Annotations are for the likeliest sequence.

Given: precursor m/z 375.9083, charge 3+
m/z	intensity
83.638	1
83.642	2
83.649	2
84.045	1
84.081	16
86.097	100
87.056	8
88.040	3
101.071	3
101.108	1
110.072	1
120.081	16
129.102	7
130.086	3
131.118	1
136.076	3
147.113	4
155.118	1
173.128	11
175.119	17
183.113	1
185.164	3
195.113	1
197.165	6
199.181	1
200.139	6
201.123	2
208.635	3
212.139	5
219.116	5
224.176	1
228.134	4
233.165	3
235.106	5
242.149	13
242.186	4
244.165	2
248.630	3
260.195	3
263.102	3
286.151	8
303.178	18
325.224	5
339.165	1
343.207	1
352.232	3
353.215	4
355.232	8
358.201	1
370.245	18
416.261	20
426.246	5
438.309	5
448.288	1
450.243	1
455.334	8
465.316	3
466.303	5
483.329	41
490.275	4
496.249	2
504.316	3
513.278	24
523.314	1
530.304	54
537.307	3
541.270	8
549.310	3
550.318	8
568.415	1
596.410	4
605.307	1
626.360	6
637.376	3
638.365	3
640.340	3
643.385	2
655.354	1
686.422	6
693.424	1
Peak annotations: 175.119: y1; 303.178: y2; 416.261: y3; 208.635: y3^2; 530.304: y4; 643.385: y5; 242.186: b2; 370.245: b3; 483.329: b4; 596.410: b5; 286.151: y2-NH3; 513.278: y4-NH3; 626.360: y5-NH3; 224.176: b2-H2O; 352.232: b3-H2O; 353.215: b3-NH3; 465.316: b4-H2O; 466.303: b4-NH3; 233.165: b4-H2O^2; 693.424: b6-NH3; 101.108: a1; 455.334: a4; 568.415: a5; 200.139: internal-LN-CO; 228.134: internal-LN; 242.149: internal-LQ; 355.232: internal-LQL; 84.045: immonium Q-NH3; 84.081: immonium K-NH3; 86.097: immonium L/I; 87.056: immonium N; 101.071: immonium Q
Leading candidate: KLQLLNLQR
Reliability: 0.99
Elemental formula: C50H92N16O13 | Monoisotopic mass: 1124.7030 Da | Matched intensity: 71% | Backbone bonds with an ion: 7 of 8 | Observed mass: 1124.703 Da

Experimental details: Sampled organism(s): Arabidopsis thaliana. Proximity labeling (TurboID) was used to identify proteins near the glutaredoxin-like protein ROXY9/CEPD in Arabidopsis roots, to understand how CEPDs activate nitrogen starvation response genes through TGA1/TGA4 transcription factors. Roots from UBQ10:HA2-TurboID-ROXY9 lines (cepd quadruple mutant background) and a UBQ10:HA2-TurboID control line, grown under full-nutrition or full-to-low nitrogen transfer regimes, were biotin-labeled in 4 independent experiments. The sample: strain: Col-0; material: root; treatment: biotin 150 µM, 1 h; extract: streptavidin pull-down of biotinylated proteins. Cleavage enzyme: trypsin. Spectrometer: Q Exactive HF. Fragments with a clear isotope pattern were recalculated as singly charged ions.